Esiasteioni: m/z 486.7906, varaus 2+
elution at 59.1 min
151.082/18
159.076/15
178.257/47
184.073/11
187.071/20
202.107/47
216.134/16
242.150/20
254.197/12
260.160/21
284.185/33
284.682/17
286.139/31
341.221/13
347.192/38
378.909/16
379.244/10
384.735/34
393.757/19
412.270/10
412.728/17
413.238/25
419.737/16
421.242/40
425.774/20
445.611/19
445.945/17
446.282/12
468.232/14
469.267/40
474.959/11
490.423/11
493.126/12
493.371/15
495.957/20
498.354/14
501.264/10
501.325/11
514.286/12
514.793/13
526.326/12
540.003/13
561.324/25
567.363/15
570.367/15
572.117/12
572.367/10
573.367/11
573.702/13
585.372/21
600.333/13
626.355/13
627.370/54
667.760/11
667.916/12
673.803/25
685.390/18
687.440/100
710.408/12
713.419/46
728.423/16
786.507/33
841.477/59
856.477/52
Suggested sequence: DAVSKVLQI (confidence 0.99)
PTMs: none
Formula: C43H77N11O14
Theoretical neutral mass: 971.5651 Da
Mass error: +1.5 ppm
Share of listed intensity explained: 32%
Bond coverage: 6 of 8
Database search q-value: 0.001
Measured neutral mass: 971.567 Da
Order not shown by the fragments: D1-A2, S4-K5
Fragment assignments: y2 +QI (260.160), y6 (687.440), y7 +V (786.507), y7 2+ (393.757), b2 +DA (187.071), b3 +V (286.139), b5 +SK (501.264), b6 +V (600.333), b7 +L (713.419), b8 +Q (841.477), b8 2+ (421.242), y2-H2O (242.150), b8-NH3 2+ (412.728), a2 (159.076)

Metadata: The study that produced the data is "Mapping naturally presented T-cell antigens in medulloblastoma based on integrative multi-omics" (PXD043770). Species sampled: Homo sapiens. Enzyme: none (no digestion step). Data were collected with CID fragmentation on Orbitrap Fusion Lumos.